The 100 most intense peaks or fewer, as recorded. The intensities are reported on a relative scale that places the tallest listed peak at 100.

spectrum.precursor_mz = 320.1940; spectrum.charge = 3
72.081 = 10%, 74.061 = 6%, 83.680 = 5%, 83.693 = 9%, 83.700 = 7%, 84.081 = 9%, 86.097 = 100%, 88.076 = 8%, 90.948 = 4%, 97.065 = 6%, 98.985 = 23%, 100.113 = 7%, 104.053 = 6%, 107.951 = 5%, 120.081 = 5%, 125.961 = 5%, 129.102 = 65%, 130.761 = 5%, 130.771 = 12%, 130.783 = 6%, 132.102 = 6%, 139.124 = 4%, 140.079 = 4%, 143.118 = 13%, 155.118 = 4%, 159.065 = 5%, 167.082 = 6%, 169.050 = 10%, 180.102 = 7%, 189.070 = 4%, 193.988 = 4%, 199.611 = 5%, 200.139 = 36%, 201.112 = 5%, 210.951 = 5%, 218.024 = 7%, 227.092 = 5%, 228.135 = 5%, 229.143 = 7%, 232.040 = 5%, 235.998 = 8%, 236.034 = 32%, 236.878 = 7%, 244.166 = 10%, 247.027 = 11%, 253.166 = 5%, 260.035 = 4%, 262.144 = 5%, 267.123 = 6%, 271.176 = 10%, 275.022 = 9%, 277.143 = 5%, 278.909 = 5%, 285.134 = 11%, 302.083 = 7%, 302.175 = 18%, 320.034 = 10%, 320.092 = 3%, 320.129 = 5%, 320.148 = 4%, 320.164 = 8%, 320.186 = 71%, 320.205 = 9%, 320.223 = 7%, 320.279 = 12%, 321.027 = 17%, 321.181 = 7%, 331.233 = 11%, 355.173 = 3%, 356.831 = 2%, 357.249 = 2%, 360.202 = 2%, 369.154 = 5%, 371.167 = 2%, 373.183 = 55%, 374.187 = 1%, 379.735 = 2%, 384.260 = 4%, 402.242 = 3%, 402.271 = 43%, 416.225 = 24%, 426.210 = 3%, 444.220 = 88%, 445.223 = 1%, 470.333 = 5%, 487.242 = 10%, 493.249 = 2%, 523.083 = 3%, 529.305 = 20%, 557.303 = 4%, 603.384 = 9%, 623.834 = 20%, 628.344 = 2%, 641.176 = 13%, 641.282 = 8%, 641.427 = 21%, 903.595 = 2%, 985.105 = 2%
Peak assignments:
132.102 → y1 +L
331.233 → y3 +KA
402.271 → y4 +A
373.183 → b3 +TRD
444.220 → b4 +A
557.303 → b5 +L
628.344 → b6 +A
384.260 → y4-H2O
355.173 → b3-H2O
426.210 → b4-H2O
74.061 → a1
416.225 → a4
529.305 → a5
271.176 → AKA internal
84.081 → imm(K-NH3)
86.097 → imm(L/I)
374.187 → b3 M+1
445.223 → b4 M+1
Best hit: TRDALAKAL
How sure: 99%
PTMs: none; Elemental formula: C41H75N13O13; Monoisotopic mass: 957.5607 Da; Error: -0.6 ppm; Explained intensity: 34%; Protein's organism: Homo sapiens; Measured neutral mass: 957.560 Da

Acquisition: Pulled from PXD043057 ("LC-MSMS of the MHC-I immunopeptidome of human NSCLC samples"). The sample was taken from Homo sapiens. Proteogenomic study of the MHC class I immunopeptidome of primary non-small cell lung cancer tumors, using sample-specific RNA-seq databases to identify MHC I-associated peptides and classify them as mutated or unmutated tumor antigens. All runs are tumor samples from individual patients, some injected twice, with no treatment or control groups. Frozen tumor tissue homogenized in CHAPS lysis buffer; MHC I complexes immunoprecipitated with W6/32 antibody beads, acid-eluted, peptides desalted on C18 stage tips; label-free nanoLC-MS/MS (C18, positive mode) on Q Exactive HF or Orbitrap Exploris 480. Recorded for this sample: material: lung tumor tissue; clinical group: non-small cell lung carcinoma; extract: MHC class I immunoprecipitation (W6/32), eluted peptides. The samples were not digested with a protease.